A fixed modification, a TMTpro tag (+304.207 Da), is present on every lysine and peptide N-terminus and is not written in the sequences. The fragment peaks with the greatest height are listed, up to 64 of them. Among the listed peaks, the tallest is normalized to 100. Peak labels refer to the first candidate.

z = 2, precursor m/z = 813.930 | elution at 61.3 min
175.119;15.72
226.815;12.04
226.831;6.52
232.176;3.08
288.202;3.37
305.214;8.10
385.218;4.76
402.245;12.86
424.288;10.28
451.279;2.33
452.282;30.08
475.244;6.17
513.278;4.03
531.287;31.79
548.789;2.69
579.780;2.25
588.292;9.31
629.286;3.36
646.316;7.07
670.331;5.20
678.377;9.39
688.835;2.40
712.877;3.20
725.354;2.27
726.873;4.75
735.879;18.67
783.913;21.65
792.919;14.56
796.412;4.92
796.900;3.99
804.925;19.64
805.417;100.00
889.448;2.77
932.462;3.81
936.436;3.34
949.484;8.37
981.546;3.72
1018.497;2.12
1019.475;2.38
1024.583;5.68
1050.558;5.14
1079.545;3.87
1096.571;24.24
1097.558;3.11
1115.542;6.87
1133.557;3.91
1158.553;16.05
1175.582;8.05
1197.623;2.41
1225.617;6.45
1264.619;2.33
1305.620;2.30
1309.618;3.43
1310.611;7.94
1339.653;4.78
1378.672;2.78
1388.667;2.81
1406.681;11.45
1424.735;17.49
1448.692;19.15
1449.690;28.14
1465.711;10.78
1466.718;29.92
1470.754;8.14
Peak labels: 175.12: y1; 288.20: y2; 402.25: y3; 531.29: y4; 646.32: y5; 949.48: y7; 475.24: y7^2; 1175.58: y9; 588.29: y9^2; 452.28: b1; 678.38: b3; 981.55: b5; 1096.57: b6; 548.79: b6^2; 1225.62: b7; 1339.65: b8; 670.33: b8^2; 726.87: b9^2; 385.22: y3-17; 513.28: y4-18; 629.29: y5-17; 932.46: y7-17; 1158.55: y9-17; 579.78: y9-17^2; 1079.55: b6-17; 424.29: a1; 1197.62: a7; 804.93: precursor-18^2; 805.42: precursor-17^2; 305.21: intact tag
Leading candidate: FPEFRDENIR - 99%
Mods: only the fixed ones; Chemical formula: C67[13C]7H112N18[15N]2O21; Monoisotopic mass: 1625.8486 Da; Matched intensity: 57%

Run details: The proteins had been digested by trypsin. The data come from Orbitrap Fusion Lumos.